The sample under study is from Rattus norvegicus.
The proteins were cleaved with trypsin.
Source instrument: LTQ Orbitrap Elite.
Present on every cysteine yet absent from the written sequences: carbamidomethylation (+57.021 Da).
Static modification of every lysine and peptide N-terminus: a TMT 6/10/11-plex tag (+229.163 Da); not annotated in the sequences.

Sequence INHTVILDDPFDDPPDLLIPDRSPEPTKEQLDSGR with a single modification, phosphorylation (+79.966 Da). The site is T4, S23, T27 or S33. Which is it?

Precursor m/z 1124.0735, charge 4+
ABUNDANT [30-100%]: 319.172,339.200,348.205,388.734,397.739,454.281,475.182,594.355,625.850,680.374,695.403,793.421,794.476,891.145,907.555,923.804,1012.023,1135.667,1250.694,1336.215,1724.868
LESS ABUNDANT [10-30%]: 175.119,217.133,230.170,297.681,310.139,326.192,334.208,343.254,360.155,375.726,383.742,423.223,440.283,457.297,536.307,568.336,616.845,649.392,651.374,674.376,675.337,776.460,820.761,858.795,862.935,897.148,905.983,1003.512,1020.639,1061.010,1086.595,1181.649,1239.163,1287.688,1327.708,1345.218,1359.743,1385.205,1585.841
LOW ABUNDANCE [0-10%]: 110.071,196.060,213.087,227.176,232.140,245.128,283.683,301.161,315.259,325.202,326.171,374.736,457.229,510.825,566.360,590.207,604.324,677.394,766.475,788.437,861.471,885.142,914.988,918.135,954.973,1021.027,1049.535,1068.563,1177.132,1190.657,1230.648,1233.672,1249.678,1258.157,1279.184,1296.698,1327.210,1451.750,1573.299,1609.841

Assigned site S23: INHTVILDDPFDDPPDLLIPDRS[Phospho]PEPTKEQLDSGR. y10++ at 680.374, y12++ at 793.421 and y12 at 1585.841 can be matched with the modification on S23, but not with it on T27. A modification at S23 accounts for y3 at 319.172, y10++ at 680.374 and y12++ at 793.421, whereas one at S33 does not. Fits S23, not T4: b4++ at 348.205, b5++ at 397.739 and b9 at 1250.694.

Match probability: 0.99
Fragment annotation:
  110.07 imm(H)
  175.12 y1
  213.09 internal-DP
  217.13 internal-PF-CO
  227.18 internal-IL
  230.17 cleaved tag
  232.14 y2
  245.13 internal-PF
  297.68 b3++
  301.16 y3-H2O
  310.14 internal-DPP
  315.26 a1
  319.17 y3
  326.17 internal-PDL
  339.20 b4-H2O++
  343.25 b1
  348.21 b4++
  360.16 internal-DPF
  388.73 b5-H2O++
  397.74 b5++
  423.22 internal-PPDL
  454.28 b6++
  457.23 internal-ILDD
  457.30 b2
  475.18 internal-DDPF
  510.83 b7++
  536.31 internal-PPDLL
  566.36 a3
  568.34 b8++
  594.36 b3
  616.85 b9-H2O++
  625.85 b9++
  649.39 internal-PPDLLI
  674.38 b10++
  675.34 y6
  677.39 b4-H2O
  680.37 y10++
  695.40 b4
  766.48 a5
  776.46 b5-H2O
  793.42 y12++
  794.48 b5
  820.76 y19+++
  862.94 b13++
  905.98 y14-H3PO4++
  907.56 b6
  923.80 y22+++
  954.97 y14++
  1012.02 y16-H3PO4++
  1020.64 b7
  1061.01 y16++
  1068.56 y17-H3PO4++
  1135.67 b8
  1181.65 y19-H3PO4++
  1230.65 y19++
  1233.67 b9-NH3
  1239.16 y20-H3PO4++
  1250.69 b9
  1287.69 y21-H3PO4++
  1336.22 y22-H3PO4++
  1359.74 y10
  1385.21 y22++
  1573.30 y26-H3PO4++
  1585.84 y12
  1609.84 b12
  1724.87 b13